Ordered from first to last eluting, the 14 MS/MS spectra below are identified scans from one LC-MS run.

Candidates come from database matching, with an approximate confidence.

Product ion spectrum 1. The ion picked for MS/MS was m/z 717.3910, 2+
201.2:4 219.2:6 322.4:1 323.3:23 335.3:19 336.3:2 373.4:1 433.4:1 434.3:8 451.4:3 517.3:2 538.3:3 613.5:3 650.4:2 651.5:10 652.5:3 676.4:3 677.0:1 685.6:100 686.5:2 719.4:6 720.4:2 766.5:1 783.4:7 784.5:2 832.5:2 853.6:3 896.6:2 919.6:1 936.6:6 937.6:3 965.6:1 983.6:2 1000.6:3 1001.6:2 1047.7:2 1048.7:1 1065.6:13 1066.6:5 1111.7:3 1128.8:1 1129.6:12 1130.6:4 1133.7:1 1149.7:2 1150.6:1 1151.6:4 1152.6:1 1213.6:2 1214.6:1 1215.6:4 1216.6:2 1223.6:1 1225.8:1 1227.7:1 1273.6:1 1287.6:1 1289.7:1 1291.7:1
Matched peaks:
y1 +K[+304.2054] 451.4
y2 +S 538.3
y3 +L 651.5
y5 +SD 853.6
y6 +M[+15.9949] 1000.6
b4 783.4
b5 +L 896.6
y3 isotope 652.5
b4 isotope 784.5
y6 isotope 1001.6
Match: [+304.2054]-EM[+15.9949]SDLSK[+304.2054]
Assignment confidence: fairly confident, 90%

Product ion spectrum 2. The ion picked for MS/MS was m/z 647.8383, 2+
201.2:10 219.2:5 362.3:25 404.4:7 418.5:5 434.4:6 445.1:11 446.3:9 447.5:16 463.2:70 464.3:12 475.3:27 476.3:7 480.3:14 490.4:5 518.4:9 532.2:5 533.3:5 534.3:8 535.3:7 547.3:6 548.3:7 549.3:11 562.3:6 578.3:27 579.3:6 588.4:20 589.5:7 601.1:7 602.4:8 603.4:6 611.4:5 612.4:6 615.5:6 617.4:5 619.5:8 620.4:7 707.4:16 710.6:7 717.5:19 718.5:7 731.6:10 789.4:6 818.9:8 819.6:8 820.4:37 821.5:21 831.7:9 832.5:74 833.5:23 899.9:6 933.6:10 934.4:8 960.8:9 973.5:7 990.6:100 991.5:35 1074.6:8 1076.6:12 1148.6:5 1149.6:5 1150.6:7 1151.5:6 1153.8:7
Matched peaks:
y3 +QC[+57.0215]R 463.2
y4 +D 578.3
y5 +E 707.4
y6 +L 820.4
y7 +I 933.6
b1 +[+304.2054]-G 362.3
b2 +I 475.3
b3 +L 588.4
b4 +E 717.5
b5 +D 832.5
a2 447.5
y3 isotope 464.3
b2 isotope 476.3
y4 isotope 579.3
b3 isotope 589.5
b4 isotope 718.5
y6 isotope 821.5
b5 isotope 833.5
Match: [+304.2054]-GILEDQC[+57.0215]R
Assignment confidence: confident, 99%

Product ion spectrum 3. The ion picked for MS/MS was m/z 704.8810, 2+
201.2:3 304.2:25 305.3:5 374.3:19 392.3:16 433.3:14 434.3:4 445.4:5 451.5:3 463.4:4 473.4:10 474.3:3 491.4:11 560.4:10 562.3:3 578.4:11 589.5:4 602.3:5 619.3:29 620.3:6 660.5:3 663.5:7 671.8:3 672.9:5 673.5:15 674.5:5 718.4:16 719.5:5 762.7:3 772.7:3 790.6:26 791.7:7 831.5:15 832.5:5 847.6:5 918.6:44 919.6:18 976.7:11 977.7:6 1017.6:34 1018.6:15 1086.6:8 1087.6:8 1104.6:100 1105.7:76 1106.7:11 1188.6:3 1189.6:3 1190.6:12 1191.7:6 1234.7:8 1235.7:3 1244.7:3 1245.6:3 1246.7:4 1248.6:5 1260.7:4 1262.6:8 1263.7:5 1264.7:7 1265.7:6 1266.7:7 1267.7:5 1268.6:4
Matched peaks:
y2 +ER 304.2
y3 +E 433.3
y4 +E 562.3
y5 +G 619.3
y6 +V 718.4
y7 +L 831.5
y8 +S 918.6
y9 +V 1017.6
b1 +[+304.2054]-S 392.3
b2 +V 491.4
b3 +S 578.4
b5 +LV 790.6
b6 +G 847.6
b7 +E 976.7
b9 +EE 1234.7
y5-NH3 602.3
b2-H2O 473.4
b3-H2O 560.4
b4-H2O 673.5
b5-H2O 772.7
a2 463.4
a4 663.5
y3 isotope 434.3
y5 isotope 620.3
y6 isotope 719.5
b5 isotope 791.7
y7 isotope 832.5
y8 isotope 919.6
b7 isotope 977.7
y9 isotope 1018.6
b9 isotope 1235.7
Match: [+304.2054]-SVSLVGEEER
Assignment confidence: confident, 99%

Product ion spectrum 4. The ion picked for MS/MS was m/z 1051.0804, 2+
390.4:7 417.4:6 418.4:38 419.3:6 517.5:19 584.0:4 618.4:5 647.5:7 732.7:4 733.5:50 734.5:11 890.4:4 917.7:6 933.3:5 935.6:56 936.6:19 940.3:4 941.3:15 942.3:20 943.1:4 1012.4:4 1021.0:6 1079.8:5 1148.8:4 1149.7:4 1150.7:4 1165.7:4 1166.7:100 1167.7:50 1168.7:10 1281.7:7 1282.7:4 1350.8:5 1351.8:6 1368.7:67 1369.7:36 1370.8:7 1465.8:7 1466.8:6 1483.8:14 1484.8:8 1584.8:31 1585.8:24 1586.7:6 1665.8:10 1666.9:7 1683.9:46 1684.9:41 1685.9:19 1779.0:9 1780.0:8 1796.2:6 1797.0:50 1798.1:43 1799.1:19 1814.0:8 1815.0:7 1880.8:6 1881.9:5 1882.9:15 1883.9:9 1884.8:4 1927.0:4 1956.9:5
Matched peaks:
y3 +ELR 417.4
y5 +TE 647.5
y6 +K[+304.2054] 1079.8
y7 +S 1166.7
y7++ 584.0
y8 +D 1281.7
y9 +S 1368.7
y10 +D 1483.8
y11 +T 1584.8
y12 +V 1683.9
b1 +[+304.2054]-I 418.4
b2 +V 517.5
b3 +T 618.4
b4 +D 733.5
b6 +SD 935.6
b11 1814.0
b12 +L 1927.0
y7-H2O 1148.8
y9-H2O 1350.8
y9-NH3 1351.8
y10-H2O 1465.8
y12-H2O 1665.8
b6-H2O 917.7
b11-H2O 1796.2
b11-NH3 1797.0
a1 390.4
b1 isotope 419.3
b4 isotope 734.5
b6 isotope 936.6
y7 isotope 1167.7
y8 isotope 1282.7
y9 isotope 1369.7
y10 isotope 1484.8
y11 isotope 1585.8
b11-NH3 isotope 1798.1
b11 isotope 1815.0
Match: [+304.2054]-IVTDSDSK[+304.2054]TEELR
Assignment confidence: confident, 99%

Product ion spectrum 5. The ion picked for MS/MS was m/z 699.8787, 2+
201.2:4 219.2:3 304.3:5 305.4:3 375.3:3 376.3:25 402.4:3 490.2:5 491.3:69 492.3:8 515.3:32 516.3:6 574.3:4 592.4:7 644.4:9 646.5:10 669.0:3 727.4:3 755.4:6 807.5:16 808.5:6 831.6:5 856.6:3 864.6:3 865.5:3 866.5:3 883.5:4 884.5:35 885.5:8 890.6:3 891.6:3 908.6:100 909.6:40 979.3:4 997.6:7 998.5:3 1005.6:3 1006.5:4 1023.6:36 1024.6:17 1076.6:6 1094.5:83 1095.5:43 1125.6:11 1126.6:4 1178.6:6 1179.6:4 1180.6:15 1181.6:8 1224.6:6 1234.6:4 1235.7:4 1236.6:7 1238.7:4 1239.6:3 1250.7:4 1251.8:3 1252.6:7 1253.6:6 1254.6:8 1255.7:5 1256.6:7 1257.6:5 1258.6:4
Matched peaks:
y3 +QVR 402.4
y4 +L 515.3
y5 +E 644.4
y6 +Y 807.5
y7 +T 908.6
y8 +D 1023.6
b1 +[+304.2054]-A 376.3
b2 +D 491.3
b3 +T 592.4
b4 +Y 755.4
b5 +E 884.5
b6 +L 997.6
b7 +Q 1125.6
b8 +V 1224.6
y7-H2O 890.6
y7-NH3 891.6
y8-H2O 1005.6
y8-NH3 1006.5
b3-H2O 574.3
a4 727.4
b2 isotope 492.3
y4 isotope 516.3
y6 isotope 808.5
b5 isotope 885.5
y7 isotope 909.6
b6 isotope 998.5
y8 isotope 1024.6
b7 isotope 1126.6
Match: [+304.2054]-ADTYELQVR
Assignment confidence: confident, 99%

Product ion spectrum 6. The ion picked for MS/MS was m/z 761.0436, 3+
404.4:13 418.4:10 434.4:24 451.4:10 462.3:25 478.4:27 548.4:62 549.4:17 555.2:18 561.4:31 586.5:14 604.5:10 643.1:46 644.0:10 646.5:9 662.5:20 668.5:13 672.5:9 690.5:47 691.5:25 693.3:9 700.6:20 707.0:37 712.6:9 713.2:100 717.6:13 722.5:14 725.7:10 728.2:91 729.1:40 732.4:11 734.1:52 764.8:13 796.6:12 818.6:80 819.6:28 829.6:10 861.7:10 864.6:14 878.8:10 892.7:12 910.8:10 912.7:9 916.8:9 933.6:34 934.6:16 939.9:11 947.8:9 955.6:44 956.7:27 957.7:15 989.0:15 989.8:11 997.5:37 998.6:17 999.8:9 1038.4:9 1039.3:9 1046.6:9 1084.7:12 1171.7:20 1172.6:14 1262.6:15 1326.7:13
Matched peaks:
y4 462.3
y5 +V 561.4
y6 +E 690.5
y7 +Q 818.6
y8 +H 955.6
y8++ 478.4
y9 +E 1084.7
y10 +S 1171.7
y10++ 586.5
y11++ +L 643.1
y12++ +D 700.6
b1 +[+304.2054]-E 434.4
b3 +SM[+15.9949] 668.5
b9 1326.7
b10++ +H 732.4
b11++ +Q 796.6
b13++ +EV 910.8
b15++ or b6 997.5
y6 isotope 691.5
y7 isotope 819.6
y8 isotope 956.7
y10 isotope 1172.6
Match: [+304.2054]-ESM[+15.9949]LTDLSEHQEVSSIR
Assignment confidence: confident, 99%

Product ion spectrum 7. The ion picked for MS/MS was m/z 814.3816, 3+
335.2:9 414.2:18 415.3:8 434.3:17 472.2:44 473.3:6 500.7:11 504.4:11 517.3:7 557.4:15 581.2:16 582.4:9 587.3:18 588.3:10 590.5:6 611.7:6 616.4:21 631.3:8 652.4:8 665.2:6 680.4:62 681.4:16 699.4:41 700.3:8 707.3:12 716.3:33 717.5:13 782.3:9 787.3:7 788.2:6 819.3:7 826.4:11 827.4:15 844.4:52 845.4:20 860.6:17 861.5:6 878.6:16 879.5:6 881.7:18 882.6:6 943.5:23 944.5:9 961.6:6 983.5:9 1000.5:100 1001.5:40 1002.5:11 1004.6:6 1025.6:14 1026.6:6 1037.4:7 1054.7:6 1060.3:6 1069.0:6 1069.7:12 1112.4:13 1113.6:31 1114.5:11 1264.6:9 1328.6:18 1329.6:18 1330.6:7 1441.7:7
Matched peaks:
y2 +C[+57.0215]R 335.2
y3 +H 472.2
y4 +D 587.3
y5 +E 716.3
y6 +Q 844.4
y7 +V 943.5
y8 +G 1000.5
y9 +I 1113.6
y9++ 557.4
y13++ 782.3
y15++ +PT 881.7
y17++ +M[+15.9949]V 1004.6
b1 +[+304.2054]-E 434.3
b2 +M[+15.9949] 581.2
b3 +V 680.4
b5 +PT 878.6
b6 +F 1025.6
b9 +SSE 1328.6
b10 +I 1441.7
y6-H2O 826.4
y6-NH3 827.4
y8-NH3 983.5
b5-H2O 860.6
a3 652.4
y3 isotope 473.3
b3 isotope 681.4
y5 isotope 717.5
y6 isotope 845.4
b5-H2O isotope 861.5
b5 isotope 879.5
y7 isotope 944.5
y8 isotope 1001.5
b6 isotope 1026.6
y9 isotope 1114.5
Match: [+304.2054]-EM[+15.9949]VPTFSSEIGVQEDHC[+57.0215]R
Assignment confidence: confident, 99%

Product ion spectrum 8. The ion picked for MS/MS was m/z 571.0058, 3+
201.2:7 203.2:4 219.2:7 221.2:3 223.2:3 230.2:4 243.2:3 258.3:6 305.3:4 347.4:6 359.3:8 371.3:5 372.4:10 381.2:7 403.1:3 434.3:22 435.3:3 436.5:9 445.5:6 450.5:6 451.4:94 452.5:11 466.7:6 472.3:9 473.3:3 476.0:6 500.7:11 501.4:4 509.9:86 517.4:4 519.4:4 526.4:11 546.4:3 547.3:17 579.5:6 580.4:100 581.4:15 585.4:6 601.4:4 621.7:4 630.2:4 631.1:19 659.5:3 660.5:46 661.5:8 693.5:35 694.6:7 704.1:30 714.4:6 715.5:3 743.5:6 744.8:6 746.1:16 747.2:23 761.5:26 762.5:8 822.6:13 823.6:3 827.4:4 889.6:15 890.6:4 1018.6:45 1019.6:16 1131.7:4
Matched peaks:
y1 +K[+304.2054] 451.4
y2 +E 580.4
y3 +L 693.5
y3++ 347.4
y4 +E 822.6
y5++ +Q 476.0
y6++ +T 526.4
b1 +[+304.2054]-E 434.3
b2 +I 547.3
b3 +L 660.5
b4 +T 761.5
b5 +Q 889.6
b5++ 445.5
b6 +E 1018.6
b6++ 509.9
b7 +L 1131.7
b8++ +E 631.1
b4-H2O 743.5
b4-H2O++ 372.4
b5-H2O++ 436.5
a2 519.4
b1 isotope 435.3
y1 isotope 452.5
y2 isotope 581.4
b3 isotope 661.5
y3 isotope 694.6
b4 isotope 762.5
y4 isotope 823.6
b5 isotope 890.6
b6 isotope 1019.6
Match: [+304.2054]-EILTQELEK[+304.2054]
Assignment confidence: confident, 99%

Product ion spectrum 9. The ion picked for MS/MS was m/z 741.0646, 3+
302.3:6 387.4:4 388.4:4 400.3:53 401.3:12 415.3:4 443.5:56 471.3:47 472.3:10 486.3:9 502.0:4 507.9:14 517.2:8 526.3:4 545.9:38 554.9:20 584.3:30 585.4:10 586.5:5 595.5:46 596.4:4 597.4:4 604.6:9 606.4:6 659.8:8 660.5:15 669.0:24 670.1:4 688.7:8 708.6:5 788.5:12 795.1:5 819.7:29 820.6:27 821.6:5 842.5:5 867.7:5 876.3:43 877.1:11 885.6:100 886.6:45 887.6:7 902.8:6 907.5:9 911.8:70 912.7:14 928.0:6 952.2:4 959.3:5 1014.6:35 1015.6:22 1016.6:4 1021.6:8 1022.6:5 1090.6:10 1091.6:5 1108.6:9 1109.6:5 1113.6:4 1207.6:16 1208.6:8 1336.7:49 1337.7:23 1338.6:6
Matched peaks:
y4 400.3
y5 +A 471.3
y6 +L 584.3
y8 +GF 788.5
y9 +P 885.6
y9++ 443.5
y10 +E 1014.6
y10++ 507.9
y11 +V 1113.6
b3 +[+304.2054]-TSL 606.4
b6 +DVS 907.5
b7 +N 1021.6
b8 +S 1108.6
b8++ 554.9
b9 +V 1207.6
b9++ 604.6
b10 +E 1336.7
b10++ 669.0
b13++ +PGF 819.7
b14++ +L 876.3
b15++ +A 911.8
b8-H2O 1090.6
b9-H2O++ 595.5
y4 isotope 401.3
y5 isotope 472.3
y6 isotope 585.4
y9 isotope 886.6
y10 isotope 1015.6
b7 isotope 1022.6
b8 isotope 1109.6
b9 isotope 1208.6
b10 isotope 1337.7
Match: [+304.2054]-TSLDVSNSVEPGFLAPGAR
Assignment confidence: confident, 99%

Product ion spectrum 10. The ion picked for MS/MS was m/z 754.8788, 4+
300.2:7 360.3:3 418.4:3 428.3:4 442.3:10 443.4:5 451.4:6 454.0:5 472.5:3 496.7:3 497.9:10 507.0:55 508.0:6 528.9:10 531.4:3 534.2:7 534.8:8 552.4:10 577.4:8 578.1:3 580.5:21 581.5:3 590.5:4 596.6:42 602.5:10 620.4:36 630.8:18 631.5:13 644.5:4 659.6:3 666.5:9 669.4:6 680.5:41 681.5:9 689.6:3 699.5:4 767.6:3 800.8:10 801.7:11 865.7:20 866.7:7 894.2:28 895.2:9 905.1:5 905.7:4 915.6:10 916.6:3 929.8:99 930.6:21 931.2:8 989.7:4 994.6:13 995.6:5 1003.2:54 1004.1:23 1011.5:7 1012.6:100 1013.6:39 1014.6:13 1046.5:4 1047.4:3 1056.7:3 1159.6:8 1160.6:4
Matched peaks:
y1 +K[+304.2054] 451.4
y2 +T 552.4
y5 +DTM[+15.9949] 915.6
y6 +P 1012.6
y6++ 507.0
y7++ +F 580.5
y9++ +GA 644.5
b1 +[+304.2054]-H 442.3
b6 1056.7
b6++ 528.9
b7++ +F 602.5
b8++ +G 630.8
b9++ +V 680.5
b11++ +QL 800.8
b12++ +E 865.7
b13++ +G 894.2
b14++ +A 929.8
b15++ +F 1003.2
y5 isotope 916.6
y6 isotope 1013.6
Match: [+304.2054]-HPC[+57.0215]EDIFGVQLEGAFPDTM[+15.9949]TK[+304.2054]
Assignment confidence: confident, 99%

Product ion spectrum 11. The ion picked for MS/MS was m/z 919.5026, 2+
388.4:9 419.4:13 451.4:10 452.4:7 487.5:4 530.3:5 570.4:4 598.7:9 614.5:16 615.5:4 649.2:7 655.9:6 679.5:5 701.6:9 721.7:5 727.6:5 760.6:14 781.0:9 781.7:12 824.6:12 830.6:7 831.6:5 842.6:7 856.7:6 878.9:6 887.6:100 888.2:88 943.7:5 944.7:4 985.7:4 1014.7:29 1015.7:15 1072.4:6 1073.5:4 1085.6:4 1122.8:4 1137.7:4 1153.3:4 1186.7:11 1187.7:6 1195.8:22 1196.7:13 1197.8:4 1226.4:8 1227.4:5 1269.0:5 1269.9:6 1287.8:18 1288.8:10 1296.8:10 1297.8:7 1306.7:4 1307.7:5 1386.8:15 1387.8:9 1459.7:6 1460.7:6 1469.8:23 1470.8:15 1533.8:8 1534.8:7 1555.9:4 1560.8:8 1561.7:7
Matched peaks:
y7 701.6
y8 +E 830.6
y9 +L 943.7
y10 +A 1014.7
y12 +GD 1186.7
y13 +T 1287.8
y14 +V 1386.8
b1 +[+304.2054]-M[+15.9949] 452.4
b5 824.6
b8 +ALE 1137.7
y13-H2O 1269.9
y10 isotope 1015.7
y12 isotope 1187.7
y13 isotope 1288.8
y14 isotope 1387.8
Match: [+304.2054]-M[+15.9949]VTGDALETALAIGR
Assignment confidence: fairly confident, 90%

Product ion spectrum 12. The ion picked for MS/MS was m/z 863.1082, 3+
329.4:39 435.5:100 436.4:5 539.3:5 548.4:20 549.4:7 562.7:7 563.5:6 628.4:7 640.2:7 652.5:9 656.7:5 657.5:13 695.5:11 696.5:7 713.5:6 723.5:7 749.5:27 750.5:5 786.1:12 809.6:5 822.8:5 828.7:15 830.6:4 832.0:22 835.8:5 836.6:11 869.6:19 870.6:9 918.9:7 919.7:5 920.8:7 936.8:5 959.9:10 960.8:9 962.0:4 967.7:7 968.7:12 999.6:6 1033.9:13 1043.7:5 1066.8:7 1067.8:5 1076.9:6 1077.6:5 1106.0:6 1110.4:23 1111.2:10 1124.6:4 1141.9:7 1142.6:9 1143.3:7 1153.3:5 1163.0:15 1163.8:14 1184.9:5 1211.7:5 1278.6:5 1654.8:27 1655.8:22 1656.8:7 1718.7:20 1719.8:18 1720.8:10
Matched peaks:
y5 657.5
y5++ 329.4
y7 +PD 869.6
y7++ 435.5
y16++ 968.7
b2 +[+304.2054]-SF 539.3
b3 +I 652.5
b4 +A 723.5
b6 +EF 999.6
b12 1718.7
y8-NH3 967.7
y13-H2O++ 786.1
a4 695.5
y16-H2O++ or y16-NH3++ 959.9
y7 isotope 870.6
b12 isotope 1719.8
Match: [+304.2054]-SFIAEFM[+15.9949]ESLQDPDLNVRR
Assignment confidence: fairly confident, 90%

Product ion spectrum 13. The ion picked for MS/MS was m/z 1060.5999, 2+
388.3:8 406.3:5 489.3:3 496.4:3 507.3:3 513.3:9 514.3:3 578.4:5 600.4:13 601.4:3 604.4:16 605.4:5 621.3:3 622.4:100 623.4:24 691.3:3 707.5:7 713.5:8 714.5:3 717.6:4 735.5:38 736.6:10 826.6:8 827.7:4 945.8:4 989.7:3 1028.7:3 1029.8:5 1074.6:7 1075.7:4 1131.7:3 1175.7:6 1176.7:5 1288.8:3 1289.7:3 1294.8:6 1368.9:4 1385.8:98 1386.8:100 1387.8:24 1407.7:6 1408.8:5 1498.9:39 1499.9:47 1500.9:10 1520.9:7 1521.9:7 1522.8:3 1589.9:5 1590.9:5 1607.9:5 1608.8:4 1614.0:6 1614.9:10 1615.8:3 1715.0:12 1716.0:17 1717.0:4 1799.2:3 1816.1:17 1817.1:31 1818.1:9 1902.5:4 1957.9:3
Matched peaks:
y4 513.3
y5 +S 600.4
y6 +L 713.5
y7 +L 826.6
y8 +Y 989.7
y10 +EG 1175.7
y11 +L 1288.8
y12 +P 1385.8
y13 +I 1498.9
y14 +D 1614.0
y15 +T 1715.0
b1 +[+304.2054]-T 406.3
b2 +T 507.3
b3 +D 622.4
b4 +I 735.5
b7 +PLE 1074.6
b8 +G 1131.7
b9 +Y 1294.8
b10 +L 1407.7
b11 +L 1520.9
b12 +S 1607.9
b14 +PI 1818.1
y4-NH3 496.4
y9-H2O 1028.7
y12-NH3 1368.9
b2-H2O 489.3
b3-H2O 604.4
b4-H2O 717.6
b12-H2O 1589.9
a4 707.5
y4 isotope 514.3
y5 isotope 601.4
b3 isotope 623.4
y6 isotope 714.5
b4 isotope 736.6
y7 isotope 827.7
b7 isotope 1075.7
y10 isotope 1176.7
y12 isotope 1386.8
b10 isotope 1408.8
b11 isotope 1521.9
b12-H2O isotope 1590.9
b12 isotope 1608.8
Match: [+304.2054]-TTDIPLEGYLLSPIQR
Assignment confidence: confident, 99%

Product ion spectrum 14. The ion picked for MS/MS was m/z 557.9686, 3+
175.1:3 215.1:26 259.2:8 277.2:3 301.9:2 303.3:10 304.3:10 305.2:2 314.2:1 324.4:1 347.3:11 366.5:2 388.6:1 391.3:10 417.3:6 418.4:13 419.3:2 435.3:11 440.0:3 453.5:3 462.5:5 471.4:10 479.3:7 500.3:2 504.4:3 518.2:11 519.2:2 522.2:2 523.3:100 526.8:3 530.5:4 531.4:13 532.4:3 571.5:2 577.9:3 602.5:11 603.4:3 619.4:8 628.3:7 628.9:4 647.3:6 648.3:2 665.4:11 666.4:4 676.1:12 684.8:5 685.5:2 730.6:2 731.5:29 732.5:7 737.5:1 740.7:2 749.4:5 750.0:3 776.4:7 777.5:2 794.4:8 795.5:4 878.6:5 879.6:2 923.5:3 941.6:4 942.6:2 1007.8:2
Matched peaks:
y1 +R 175.1
y2 +E 304.3
y3 +L 417.3
y4 +T 518.2
y5 +M[+15.9949] 665.4
y6 +E 794.4
y7 +F 941.6
y7++ 471.4
b1 +[+304.2054]-I 418.4
b2 +L 531.4
b3 +A 602.5
b4 +E 731.5
b5 +F 878.6
b5++ 440.0
b6++ +E 504.4
b7++ +M[+15.9949] 577.9
y5-H2O 647.3
y6-H2O 776.4
y7-H2O 923.5
y8-H2O++ 526.8
b9-H2O++ 676.1
b1 isotope 419.3
y4 isotope 519.2
b2 isotope 532.4
b3 isotope 603.4
y5-H2O isotope 648.3
y5 isotope 666.4
b4 isotope 732.5
y6-H2O isotope 777.5
y6 isotope 795.5
b5 isotope 879.6
y7 isotope 942.6
Match: [+304.2054]-ILAEFEM[+15.9949]TLER
Assignment confidence: confident, 99%

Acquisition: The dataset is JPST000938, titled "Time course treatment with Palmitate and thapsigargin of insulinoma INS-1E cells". Sample origin: Rattus rattus. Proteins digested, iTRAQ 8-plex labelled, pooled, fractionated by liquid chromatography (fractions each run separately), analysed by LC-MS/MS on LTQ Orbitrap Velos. The sample: material: INS-1E insulinoma cells; strain: INS-1E. The protease used was trypsin. Instrument: LTQ Orbitrap Velos; fragmentation: CID. Expect fragment mass errors of up to 0.5 m/z.